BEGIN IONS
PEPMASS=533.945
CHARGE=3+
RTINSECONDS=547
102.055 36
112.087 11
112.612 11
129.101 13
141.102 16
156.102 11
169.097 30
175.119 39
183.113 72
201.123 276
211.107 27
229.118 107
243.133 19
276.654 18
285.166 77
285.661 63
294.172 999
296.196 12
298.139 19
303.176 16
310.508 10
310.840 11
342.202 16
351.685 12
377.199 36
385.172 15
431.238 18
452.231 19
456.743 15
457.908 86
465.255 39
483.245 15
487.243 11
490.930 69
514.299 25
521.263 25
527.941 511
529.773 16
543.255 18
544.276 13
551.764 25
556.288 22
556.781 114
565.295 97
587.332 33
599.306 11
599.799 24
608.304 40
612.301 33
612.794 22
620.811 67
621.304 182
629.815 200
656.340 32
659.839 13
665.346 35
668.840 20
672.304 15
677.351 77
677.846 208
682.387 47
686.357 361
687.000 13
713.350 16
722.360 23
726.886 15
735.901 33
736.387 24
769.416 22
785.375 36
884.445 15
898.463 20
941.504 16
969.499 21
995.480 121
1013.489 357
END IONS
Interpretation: EVIEAERADQRQR 99%
Calculated mass: 1598.8125 Da; Explained intensity: 83%; Cleavages seen: 10 of 12; From protein: 30S ribosomal protein S1 (Amuc_0247, B2UME1); Protein positions: 166-178; Neutral mass: 1598.813 Da
Annotation: a1 = 102.055, Imm-R-NH3 = 112.087, y1 = 175.119, a2 = 201.123, b2-H2O = 211.107, b2 = 229.118, internal IE = 243.133, y2-H2O = 285.166, y4-NH3²⁺ = 285.661, y4²⁺ = 294.172, y2 = 303.176, b3 = 342.202, y5²⁺ = 351.685, y7-NH3²⁺ = 456.743, y11³⁺ = 457.908, y7²⁺ = 465.255, y12³⁺ = 490.930, y8-NH3²⁺ = 521.263, prec-H2O³⁺ = 527.941, y8²⁺ = 529.773, y9-H2O²⁺ = 556.288, y9-NH3²⁺ = 556.781, y9²⁺ = 565.295, y4 = 587.332, y10-H2O²⁺ = 620.811, y10-NH3²⁺ = 621.304, y10²⁺ = 629.815, y11-H2O²⁺ = 677.351, y11-NH3²⁺ = 677.846, y11²⁺ = 686.357, b12²⁺ = 713.350, y12-H2O²⁺ = 726.886, b8 = 898.463, b9-H2O = 995.480, b9 = 1013.489

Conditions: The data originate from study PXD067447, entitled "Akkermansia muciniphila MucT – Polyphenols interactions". Material from Akkermansia muciniphila ATCC BAA-835 was analysed. Sample conditions: strain: MucT (ATCC BAA-835); material: cells; medium: basal medium; treatment: vehicle control; time: 21 h. Protease: trypsin. Instrument = Orbitrap Exploris 480; fragmentation = HCD.